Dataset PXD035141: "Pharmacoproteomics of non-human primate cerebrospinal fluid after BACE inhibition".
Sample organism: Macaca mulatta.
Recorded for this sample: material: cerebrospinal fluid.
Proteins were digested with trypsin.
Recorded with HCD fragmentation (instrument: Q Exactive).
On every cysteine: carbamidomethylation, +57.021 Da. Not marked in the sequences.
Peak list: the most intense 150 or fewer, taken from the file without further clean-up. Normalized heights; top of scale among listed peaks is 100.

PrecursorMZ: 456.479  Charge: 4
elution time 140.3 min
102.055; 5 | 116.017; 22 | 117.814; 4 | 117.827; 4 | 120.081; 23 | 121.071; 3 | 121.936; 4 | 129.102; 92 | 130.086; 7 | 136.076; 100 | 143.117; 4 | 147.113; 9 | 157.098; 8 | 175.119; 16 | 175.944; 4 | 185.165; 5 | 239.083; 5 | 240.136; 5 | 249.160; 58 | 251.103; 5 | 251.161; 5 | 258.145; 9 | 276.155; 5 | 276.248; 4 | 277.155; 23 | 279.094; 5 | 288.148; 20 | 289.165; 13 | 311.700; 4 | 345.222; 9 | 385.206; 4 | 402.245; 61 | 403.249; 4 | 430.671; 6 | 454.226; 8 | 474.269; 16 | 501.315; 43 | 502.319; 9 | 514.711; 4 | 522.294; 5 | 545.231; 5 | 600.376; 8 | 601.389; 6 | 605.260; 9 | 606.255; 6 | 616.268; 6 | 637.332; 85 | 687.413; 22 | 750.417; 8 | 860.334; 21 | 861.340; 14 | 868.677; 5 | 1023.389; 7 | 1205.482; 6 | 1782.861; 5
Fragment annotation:
175.119	y1
289.165	y2
402.245	y3
501.315	y4
251.161	y4++
600.376	y5
687.413	y6
288.148	b2
385.206	b3
545.231	b4
616.268	b5
860.334	b7
430.671	b7++
1023.389	b8
249.160	int(YL-CO)
277.155	int(YL)
102.055	imm. E
136.076	imm. Y
403.249	y3 isotope
502.319	y4 isotope
861.340	b7 isotope
First choice: RMPCAEDYLSVVLNR (99%)
PTMs: only the fixed ones | Elemental formula: C77H127N23O24S2 | Matched intensity: 53% | Backbone bonds with an ion: 12 of 14 | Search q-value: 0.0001 | Neutral mass: 1821.887 Da